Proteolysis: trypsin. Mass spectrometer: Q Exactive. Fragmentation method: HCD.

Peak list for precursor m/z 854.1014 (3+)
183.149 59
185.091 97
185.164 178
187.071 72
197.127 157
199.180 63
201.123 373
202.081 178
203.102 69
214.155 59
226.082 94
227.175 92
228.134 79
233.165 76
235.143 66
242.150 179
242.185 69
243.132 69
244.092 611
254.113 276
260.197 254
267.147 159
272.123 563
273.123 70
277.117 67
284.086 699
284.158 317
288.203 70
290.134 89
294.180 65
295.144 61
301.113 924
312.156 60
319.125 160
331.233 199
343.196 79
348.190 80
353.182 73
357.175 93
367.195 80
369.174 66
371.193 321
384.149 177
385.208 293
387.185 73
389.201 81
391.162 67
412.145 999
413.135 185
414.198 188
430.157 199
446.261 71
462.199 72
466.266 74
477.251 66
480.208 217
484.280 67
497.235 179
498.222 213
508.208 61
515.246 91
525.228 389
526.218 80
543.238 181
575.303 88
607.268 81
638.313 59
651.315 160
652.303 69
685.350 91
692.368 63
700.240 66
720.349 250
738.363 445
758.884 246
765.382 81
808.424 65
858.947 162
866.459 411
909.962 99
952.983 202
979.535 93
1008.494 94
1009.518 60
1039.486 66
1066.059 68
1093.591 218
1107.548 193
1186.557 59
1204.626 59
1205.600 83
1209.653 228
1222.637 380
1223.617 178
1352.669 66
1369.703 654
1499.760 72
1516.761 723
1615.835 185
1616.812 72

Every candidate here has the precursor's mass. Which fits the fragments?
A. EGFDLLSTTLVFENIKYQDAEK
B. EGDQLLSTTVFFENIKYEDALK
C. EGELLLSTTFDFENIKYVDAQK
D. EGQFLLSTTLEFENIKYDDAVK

B, i.e. EGDQLLSTTVFFENIKYEDALK. Series b and y, matched ions: 2 for A, 22 for B, 3 for C and 2 for D.

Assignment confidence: secure
Ion assignments: 185.091 int TT-H2O, 187.071 b2+, 199.180 int LL-CO, 201.123 int LS, 203.102 int TT, 214.155 int QL-CO, 227.175 int LL, 228.134 int NI, 242.150 int QL, 242.185 y2-H2O+, 244.092 int DQ, 260.197 y2+, 267.147 int FF-CO, 272.123 int STT-H2O, 277.117 int FE, 284.086 b3-H2O+, 290.134 int STT, 295.144 int FF, 301.113 int GDQ, 331.233 y3+, 348.190 int TVF, 357.175 int DQL, 389.201 int STTV, 391.162 int FEN, 412.145 b4-H2O+, 413.135 b4-NH3+, 414.198 int GDQL, 430.157 b4+, 446.261 y4+, 515.246 a5+, 525.228 b5-H2O+, 526.218 b5-NH3+, 543.238 b5+, 575.303 y5+, 638.313 b6-H2O+, 685.350 y11++, 720.349 y6-H2O+, 738.363 y6+, 758.884 y12++, 808.424 y13++, 858.947 y14++, 866.459 y7+, 952.983 y16++, 979.535 y8+, 1009.518 y17++, 1066.059 y18++, 1093.591 y9+, 1204.626 y10-H2O+, 1205.600 y10-NH3+, 1222.637 y10+, 1352.669 y11-NH3+, 1369.703 y11+, 1499.760 y12-NH3+, 1516.761 y12+, 1615.835 y13+